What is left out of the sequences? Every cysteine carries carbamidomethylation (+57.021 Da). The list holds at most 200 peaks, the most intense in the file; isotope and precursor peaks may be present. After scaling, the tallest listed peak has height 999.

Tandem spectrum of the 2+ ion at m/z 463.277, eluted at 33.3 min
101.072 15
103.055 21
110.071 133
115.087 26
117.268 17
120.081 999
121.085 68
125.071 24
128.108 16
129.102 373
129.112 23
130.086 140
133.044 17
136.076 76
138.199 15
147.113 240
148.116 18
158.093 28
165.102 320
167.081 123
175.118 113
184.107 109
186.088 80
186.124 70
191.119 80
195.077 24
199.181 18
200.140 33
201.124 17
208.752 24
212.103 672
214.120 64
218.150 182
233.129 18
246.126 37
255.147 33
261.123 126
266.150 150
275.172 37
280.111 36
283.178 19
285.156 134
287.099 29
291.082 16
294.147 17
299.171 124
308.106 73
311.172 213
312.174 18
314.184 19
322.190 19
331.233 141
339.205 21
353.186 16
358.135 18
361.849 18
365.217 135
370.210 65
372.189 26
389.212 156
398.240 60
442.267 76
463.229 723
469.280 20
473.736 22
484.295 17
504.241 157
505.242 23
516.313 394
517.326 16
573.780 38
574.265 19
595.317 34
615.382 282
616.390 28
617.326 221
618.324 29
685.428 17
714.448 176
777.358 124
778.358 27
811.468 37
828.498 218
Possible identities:
- PNVVGQLAK: 0.99
Modified residues: none; Theoretical neutral mass: 924.5393 Da; Intensity explained: 45%; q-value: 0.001; Protein match: Succinate--CoA ligase [GDP-forming] subunit beta, mitochondrial (SUCLG2, Q96I99); Position in protein: 110-118; Species: Homo sapiens; Measured neutral mass: 924.539 Da; Specificity: one end was not made by the enzyme
Fragment assignments:
147.113  y1
218.150  y2
331.233  y3
516.313  y5
615.382  y6
714.448  y7
828.498  y8
212.103  b2
311.172  b3
595.317  b6
129.102  y1-H2O
130.086  y1-NH3
200.140  y2-H2O
201.124  y2-NH3
442.267  y4-NH3
811.468  y8-NH3
195.077  b2-NH3
294.147  b3-NH3
184.107  a2
283.178  a3
285.156  VGQ internal
299.171  GQL internal
370.210  NVVG internal
398.240  VGQL internal
101.072  Imm-Q
148.116  y1 13C
312.174  b3 13C
616.390  y6 13C

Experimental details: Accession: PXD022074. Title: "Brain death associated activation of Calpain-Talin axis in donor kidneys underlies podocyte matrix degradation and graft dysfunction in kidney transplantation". The sample comes from Homo sapiens. The sample: run type: fraction series; material: kidney cortex biopsy, pooled; fraction: gel slice 15. The digest was prepared with trypsin. Note that the instrument was Q Exactive HF.